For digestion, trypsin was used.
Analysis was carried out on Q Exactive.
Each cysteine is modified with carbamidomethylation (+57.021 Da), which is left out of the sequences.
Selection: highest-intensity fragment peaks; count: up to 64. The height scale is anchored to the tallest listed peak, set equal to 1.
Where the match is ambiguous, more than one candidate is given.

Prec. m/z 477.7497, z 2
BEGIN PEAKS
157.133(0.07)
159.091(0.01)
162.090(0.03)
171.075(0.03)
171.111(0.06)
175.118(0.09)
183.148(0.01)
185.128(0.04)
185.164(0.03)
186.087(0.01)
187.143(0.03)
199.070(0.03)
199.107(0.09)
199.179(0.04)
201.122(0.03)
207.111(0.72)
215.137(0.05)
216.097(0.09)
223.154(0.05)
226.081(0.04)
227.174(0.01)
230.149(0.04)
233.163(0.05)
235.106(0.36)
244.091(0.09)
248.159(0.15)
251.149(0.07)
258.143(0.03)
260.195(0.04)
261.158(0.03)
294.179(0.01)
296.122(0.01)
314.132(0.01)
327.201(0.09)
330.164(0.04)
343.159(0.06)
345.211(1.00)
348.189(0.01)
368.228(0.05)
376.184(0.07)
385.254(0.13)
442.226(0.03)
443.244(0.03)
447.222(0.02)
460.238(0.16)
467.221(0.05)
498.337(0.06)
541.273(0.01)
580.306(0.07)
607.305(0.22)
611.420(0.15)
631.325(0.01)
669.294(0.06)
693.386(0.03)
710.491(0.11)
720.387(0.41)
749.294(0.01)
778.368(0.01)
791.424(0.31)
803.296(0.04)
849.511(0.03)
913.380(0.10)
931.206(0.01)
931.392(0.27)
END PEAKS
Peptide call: YALFDPTK
Probability: 99%
Not ruled out: n/a
Modified residues: none | Formula: C46H67N9O13 | Share of listed intensity explained: 64% | Bond coverage: 6 of 7 | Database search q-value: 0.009 | Stretches of unproven order: T7-K8
Fragment ions:
* 157.133 = int AL-CO
* 171.111 = int PT-CO
* 185.128 = int AL
* 199.107 = int PT
* 207.111 = a2
* 230.149 = y2-H2O
* 233.163 = int LF-CO
* 235.106 = b2
* 248.159 = y2
* 261.158 = int LF
* 296.122 = int DPT-H2O
* 314.132 = int DPT
* 327.201 = y3-H2O
* 345.211 = y3
* 348.189 = b3
* 376.184 = int LFD
* 442.226 = y4-H2O
* 447.222 = int ALFD
* 460.238 = y4
* 607.305 = y5
* 720.387 = y6
* 791.424 = y7